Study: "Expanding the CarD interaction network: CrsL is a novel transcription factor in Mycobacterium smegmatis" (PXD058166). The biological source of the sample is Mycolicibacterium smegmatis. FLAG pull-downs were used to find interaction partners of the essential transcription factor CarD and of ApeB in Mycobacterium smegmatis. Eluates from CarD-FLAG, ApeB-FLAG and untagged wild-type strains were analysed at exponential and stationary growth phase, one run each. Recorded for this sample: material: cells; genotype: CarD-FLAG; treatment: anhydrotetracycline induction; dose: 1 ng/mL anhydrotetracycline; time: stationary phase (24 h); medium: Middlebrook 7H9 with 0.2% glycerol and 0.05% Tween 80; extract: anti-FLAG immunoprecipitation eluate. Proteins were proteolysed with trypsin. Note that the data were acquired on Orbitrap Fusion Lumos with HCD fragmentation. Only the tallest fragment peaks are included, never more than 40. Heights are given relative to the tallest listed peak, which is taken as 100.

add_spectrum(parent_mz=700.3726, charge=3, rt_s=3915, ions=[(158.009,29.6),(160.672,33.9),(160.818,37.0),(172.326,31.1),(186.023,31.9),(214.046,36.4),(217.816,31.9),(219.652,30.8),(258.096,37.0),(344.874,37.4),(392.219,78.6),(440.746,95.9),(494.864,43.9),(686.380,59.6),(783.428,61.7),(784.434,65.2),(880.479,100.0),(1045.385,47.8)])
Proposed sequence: LGSLAGYLDELSPPPEITAR, 0.60
Observed mass: 2098.096 Da
Peak assignments: 392.22 y7^2+; 440.75 y8^2+; 686.38 y6; 783.43 y7; 880.48 y8